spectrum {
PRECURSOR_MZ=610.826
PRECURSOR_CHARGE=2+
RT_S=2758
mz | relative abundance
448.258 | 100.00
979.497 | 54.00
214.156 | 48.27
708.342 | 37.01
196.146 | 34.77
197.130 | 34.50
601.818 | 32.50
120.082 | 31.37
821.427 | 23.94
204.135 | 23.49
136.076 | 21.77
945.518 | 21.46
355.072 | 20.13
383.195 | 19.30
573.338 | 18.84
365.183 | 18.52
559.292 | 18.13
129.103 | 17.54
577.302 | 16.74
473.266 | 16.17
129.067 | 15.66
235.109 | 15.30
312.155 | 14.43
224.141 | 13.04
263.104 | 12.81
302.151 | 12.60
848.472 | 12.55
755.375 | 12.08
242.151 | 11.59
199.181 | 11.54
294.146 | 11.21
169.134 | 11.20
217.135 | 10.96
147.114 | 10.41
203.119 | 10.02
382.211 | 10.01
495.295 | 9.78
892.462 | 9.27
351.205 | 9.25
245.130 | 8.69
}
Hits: {"QISALMEPFGK": "high, 99%"}
Formula: C55H89N13O16S
Theoretical neutral mass: 1219.6271 Da
Source protein: FAST kinase domain-containing protein 3, mitochondrial (FASTKD3, Q14CZ7)
Species: Homo sapiens
Precursor neutral mass: 1219.637 Da
Identified fragments:
ion	m/z
imm(F)	120.082
y1-H2O	129.103
y1	147.114
y2	204.135
a2	214.156
internal-PF-CO	217.135
b2-H2O	224.141
b2	242.151
internal-PF	245.130
internal-PFG	302.151
b3-NH3	312.155
y3	351.205
b4-H2O	382.211
b4-NH3	383.195
y4	448.258
b5-H2O	495.295
y5-H2O	559.292
y5	577.302
precursor-H2O²⁺	601.818
y6	708.342
b7-H2O	755.375
y7	821.427
y8	892.462
y9	979.497

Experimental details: Sample: Homo sapiens. The proteins underwent trypsin digestion. Fragmentation was done with HCD.